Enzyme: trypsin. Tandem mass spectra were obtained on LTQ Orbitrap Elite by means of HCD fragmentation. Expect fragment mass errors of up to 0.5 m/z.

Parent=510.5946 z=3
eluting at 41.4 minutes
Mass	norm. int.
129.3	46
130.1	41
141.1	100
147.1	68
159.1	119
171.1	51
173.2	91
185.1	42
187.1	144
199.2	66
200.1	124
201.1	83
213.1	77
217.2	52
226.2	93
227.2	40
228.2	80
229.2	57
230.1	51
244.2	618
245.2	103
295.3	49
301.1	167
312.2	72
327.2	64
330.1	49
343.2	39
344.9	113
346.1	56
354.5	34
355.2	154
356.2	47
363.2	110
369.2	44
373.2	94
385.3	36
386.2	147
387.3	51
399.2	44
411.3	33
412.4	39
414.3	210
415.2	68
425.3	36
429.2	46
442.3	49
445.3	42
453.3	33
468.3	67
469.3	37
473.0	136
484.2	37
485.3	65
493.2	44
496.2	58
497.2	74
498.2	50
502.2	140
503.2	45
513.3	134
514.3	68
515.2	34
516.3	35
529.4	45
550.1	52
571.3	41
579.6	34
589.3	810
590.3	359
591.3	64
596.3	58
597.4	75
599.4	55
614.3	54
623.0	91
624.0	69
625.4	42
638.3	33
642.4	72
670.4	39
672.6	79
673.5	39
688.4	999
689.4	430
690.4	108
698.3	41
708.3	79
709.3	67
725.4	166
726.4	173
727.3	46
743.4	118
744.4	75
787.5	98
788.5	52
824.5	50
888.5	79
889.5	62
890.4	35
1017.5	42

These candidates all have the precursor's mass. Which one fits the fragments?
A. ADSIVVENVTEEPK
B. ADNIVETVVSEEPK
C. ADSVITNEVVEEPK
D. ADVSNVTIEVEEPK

Chosen: B (ADNIVETVVSEEPK).

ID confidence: 0.99
Assignments: 147.1 y1; 244.2 y2; 373.2 y3; 502.2 y4; 589.3 y5; 688.4 y6; 344.9 y6++; 787.5 y7; 888.5 y8; 1017.5 y9; 187.1 b2; 301.1 b3; 414.3 b4; 513.3 b5; 743.4 b7; 226.2 y2-H2O; 355.2 y3-H2O; 484.2 y4-H2O; 571.3 y5-H2O; 496.2 b5-NH3; 725.4 b7-H2O; 363.2 b7-H2O++; 159.1 a2; 386.2 a4; 415.2 b4 isotope; 503.2 y4 isotope; 590.3 y5 isotope; 689.4 y6 isotope; 788.5 y7 isotope